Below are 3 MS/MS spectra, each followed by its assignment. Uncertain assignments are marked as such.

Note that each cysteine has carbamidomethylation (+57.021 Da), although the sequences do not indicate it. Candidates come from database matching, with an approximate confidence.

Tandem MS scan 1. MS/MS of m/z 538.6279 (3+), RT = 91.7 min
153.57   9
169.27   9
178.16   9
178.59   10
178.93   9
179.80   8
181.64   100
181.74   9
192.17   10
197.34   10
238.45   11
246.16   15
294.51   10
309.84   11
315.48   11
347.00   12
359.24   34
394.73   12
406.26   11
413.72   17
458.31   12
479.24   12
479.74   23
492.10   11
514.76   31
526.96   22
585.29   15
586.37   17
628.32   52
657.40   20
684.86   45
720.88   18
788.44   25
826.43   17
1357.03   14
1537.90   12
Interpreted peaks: 246.16 y2 +AR, 359.24 y3 +L, 788.44 y8, 394.73 y8++, 826.43 b9
Match: DVPLVTGGSGLAMGLAR
Reliability: low

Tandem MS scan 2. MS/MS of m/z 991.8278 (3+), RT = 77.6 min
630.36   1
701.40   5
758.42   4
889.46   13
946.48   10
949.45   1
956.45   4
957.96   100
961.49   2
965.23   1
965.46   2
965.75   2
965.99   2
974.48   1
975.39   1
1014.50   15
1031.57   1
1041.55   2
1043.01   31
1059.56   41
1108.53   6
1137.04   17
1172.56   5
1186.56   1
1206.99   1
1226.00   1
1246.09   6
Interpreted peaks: 957.96 y18++, 1014.50 y19++ +L, 1043.01 y20++ +G, 1108.53 y21++ +M, 1137.04 y22++ +G, 1172.56 y23++ +A, 1246.09 y24++ +F, 630.36 b6, 701.40 b7 +A, 758.42 b8 +G, 889.46 b9 +M, 946.48 b10 +G, 1059.56 b11 +L, 1041.55 b11-H2O, 1031.57 a11
Match: ALQAVFAGMGLPPITDEEVEAATYAHGSK
Reliability: fairly high
Precursor error: +0.9 ppm

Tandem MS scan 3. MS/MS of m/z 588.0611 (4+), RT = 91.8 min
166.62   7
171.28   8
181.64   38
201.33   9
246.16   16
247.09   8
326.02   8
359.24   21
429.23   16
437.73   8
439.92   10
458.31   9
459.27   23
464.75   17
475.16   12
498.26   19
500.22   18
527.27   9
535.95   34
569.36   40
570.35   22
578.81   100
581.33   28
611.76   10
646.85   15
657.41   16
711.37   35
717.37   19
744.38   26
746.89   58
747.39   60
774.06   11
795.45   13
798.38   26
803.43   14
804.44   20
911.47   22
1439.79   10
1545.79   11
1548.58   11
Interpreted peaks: 646.85 y11++, 711.37 y12++ +E, 746.89 y13++ +A, 498.26 y13+++, 803.43 y14++ +I, 535.95 y14+++, 429.23 b4, 744.38 b7 +DSI, 747.39 y13++ iso1
Match: SLDLDSIIAEVKAQYEDIAQK
Reliability: fairly high
Precursor error: +1.8 ppm; Source protein: Keratin, type II cytoskeletal 1 (KRT1, P04264); Location: 344-364

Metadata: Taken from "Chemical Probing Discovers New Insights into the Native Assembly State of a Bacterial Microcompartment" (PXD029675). Sample organism: Salmonella enterica subsp. enterica serovar Typhimurium str. LT2. Microcompartments cross-linked with DSSO (1 h, room temperature), quenched with DTT, S-Trap trypsin digestion; Orbitrap Fusion Lumos with ETD, MS2 or MS2-MS3 acquisition for cross-link identification. Enzyme: trypsin. Which instrument and fragmentation? Orbitrap Fusion Lumos and CID.